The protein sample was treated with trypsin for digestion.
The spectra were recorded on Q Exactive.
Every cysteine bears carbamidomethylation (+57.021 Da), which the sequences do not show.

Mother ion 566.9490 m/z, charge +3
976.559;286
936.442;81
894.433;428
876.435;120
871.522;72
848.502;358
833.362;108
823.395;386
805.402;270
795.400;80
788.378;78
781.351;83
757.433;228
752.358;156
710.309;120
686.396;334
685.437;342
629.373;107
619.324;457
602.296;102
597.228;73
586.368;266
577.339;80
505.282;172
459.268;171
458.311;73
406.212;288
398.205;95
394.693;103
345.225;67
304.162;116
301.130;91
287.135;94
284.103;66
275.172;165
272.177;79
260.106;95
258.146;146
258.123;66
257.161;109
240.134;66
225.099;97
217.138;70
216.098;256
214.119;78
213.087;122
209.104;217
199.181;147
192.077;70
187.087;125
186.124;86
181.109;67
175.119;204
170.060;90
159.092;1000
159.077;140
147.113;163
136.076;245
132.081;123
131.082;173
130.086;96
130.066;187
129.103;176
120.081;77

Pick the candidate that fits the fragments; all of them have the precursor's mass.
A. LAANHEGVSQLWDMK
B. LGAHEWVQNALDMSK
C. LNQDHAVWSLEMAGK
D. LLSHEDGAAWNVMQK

Answer: D, LLSHEDGAAWNVMQK. Matched ions (b and y): 1 for A, 1 for B, 3 for C and 10 for D.

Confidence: almost certain, 99%
Fragment ions:
mz,ion
159.092,imm W
619.324,y5
894.433,b9
823.395,b8
406.212,y3
805.402,y6
129.103,y1-18
505.282,y4
275.172,y2
147.113,y1
752.358,b7
199.181,a2
258.146,y2-17
876.435,y7
257.161,y2-18
394.693,y6-17(2+)
602.296,y5-17
225.099,int(SH)
130.086,y1-17
260.106,int(MQ)
301.130,int(WN)
186.124,int(NV-28)
795.400,a8
214.119,int(NV)
788.378,y6-17
258.123,int(AW)
Further peaks fit a co-eluting peptide: SAGAYVQIVAR [z=2] - b2 159.077, y1 175.119, b3 216.098, b4 287.135, y3 345.225, y4 458.311, y5 586.368, y6 685.437, y7 848.502, y9 976.559